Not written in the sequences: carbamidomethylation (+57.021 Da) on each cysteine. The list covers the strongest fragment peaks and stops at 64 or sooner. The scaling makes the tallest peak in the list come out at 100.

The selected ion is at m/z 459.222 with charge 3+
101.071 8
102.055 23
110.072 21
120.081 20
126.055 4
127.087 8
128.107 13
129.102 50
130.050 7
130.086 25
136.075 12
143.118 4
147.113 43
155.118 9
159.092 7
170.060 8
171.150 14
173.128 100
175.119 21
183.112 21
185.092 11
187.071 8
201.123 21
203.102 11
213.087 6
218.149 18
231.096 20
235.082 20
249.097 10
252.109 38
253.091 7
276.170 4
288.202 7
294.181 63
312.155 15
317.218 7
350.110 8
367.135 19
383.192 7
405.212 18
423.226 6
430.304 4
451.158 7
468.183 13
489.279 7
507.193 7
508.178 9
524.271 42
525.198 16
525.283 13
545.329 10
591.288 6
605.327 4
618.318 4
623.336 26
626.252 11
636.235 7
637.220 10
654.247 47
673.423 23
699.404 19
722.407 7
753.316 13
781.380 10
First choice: NHDTGEVVTEFK [almost certain, 99%]
Modified residues: none
Chemical formula: C59H90N16O22
Matched intensity: 71%
Cleavages seen: 9 of 11
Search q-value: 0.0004
Protein match: Aconitate hydratase B (PHATRDRAFT_26290, B7FUR4)
Neutral mass: 1374.644 Da
Peak labels: 102.055 (imm E) | 110.072 (imm H) | 120.081 (imm F) | 129.102 (y1-H2O) | 130.086 (y1-NH3) | 147.113 (y1) | 173.128 (int(VT-CO)) | 183.112 (int(VT-H2O)) | 187.071 (int(GE)) | 201.123 (int(VT)) | 203.102 (int(TE-CO)) | 213.087 (int(TE-H2O)) | 231.096 (int(TE)) | 235.082 (b2-NH3) | 252.109 (b2) | 253.091 (int(HD)) | 276.170 (y2-H2O) | 294.181 (y2) | 350.110 (b3-NH3) | 367.135 (b3) | 405.212 (y3-H2O) | 423.226 (y3) | 451.158 (b4-NH3) | 468.183 (b4) | 507.193 (b5-H2O) | 508.178 (b5-NH3) | 524.271 (y4) | 605.327 (y5-H2O) | 623.336 (y5) | 626.252 (a6) | 636.235 (b6-H2O) | 637.220 (b6-NH3) | 654.247 (b6) | 722.407 (y6) | 753.316 (b7)

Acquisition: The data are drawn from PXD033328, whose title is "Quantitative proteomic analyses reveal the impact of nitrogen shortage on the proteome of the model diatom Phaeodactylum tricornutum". The sample originates from Phaeodactylum tricornutum. Experimental condition: strain: Pt1 CCMP2561; material: cells; time: 7 days. The peptides result from digestion with trypsin. Instrument: Q Exactive HF; fragmentation: HCD.